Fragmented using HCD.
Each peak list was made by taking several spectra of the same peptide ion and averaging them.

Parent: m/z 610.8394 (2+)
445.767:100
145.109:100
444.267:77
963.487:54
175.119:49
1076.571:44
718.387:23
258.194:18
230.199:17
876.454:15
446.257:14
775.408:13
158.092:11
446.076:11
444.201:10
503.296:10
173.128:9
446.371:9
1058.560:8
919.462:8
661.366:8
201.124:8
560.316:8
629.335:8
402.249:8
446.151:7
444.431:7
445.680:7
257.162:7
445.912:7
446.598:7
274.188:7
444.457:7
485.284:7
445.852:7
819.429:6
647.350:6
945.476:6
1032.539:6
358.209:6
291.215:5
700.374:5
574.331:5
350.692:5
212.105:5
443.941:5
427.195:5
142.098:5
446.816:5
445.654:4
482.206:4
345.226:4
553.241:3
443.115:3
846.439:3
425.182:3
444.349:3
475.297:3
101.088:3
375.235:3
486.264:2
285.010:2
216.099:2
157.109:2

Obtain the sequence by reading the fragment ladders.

The precursor is at m/z 610.8394, its charge is 2+, and its neutral mass is 1219.664 Da.

We read the y series from the C-terminus, starting from water plus a proton (19.018):
y1 175.119: +156.101 = R
y2 274.188: +99.069 = V
y3 375.235: +101.047 = T
y(n) 574.331: +199.096 = tentatively A + Q, order unknown
y(n) 661.366: +87.035 = S
y(n) 819.429: +158.063 = tentatively A + S, or G + T, order unknown
y(n) 876.454: +57.025 = G
y(n) 963.487: +87.033 = S
What is left from the last y ion to MH+: 257.18 = L/I with the terminal +144.10

For the b series, read from the N-terminus and start from a proton (1.007):
b1 258.194: +257.187 = L/I with the terminal +144.10
b2 345.226: +87.032 = S
b3 402.249: +57.023 = G
b4 503.296: +101.047 = T
b5 560.316: +57.020 = G
b6 647.350: +87.034 = S
b7 718.387: +71.037 = A
b8 775.408: +57.021 = G
b9 846.439: +71.031 = A
Delta mass, final b ion to full peptide (MH+ minus water): 356.22 = an unread stretch

The matching peptide is (itraq4)-LSGTGSAGATVR; 1219.664 Da is its calculated mass. The steps do not tell L from I, so the letters chosen there are not shown by the ladders.

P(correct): 99%
Assigned peaks: 175.119 -> y1 | 274.188 -> y2 | 375.235 -> y3 | 574.331 -> y6 | 661.366 -> y7 | 819.429 -> y9 | 876.454 -> y10 | 963.487 -> y11 | 258.194 -> b1 | 345.226 -> b2 | 402.249 -> b3 | 503.296 -> b4 | 560.316 -> b5 | 647.350 -> b6 | 718.387 -> b7 | 775.408 -> b8 | 846.439 -> b9 | 157.109 -> y1-H2O | 158.092 -> y1-NH3 | 257.162 -> y2-NH3 | 358.209 -> y3-NH3 | 486.264 -> y5-NH3 | 350.692 -> y8-H2O^2+ | 945.476 -> y11-H2O | 485.284 -> b4-H2O | 629.335 -> b6-H2O | 700.374 -> b7-H2O | 230.199 -> a1 | 475.297 -> a4 | 216.099 -> GTG internal | 145.109 -> whole tag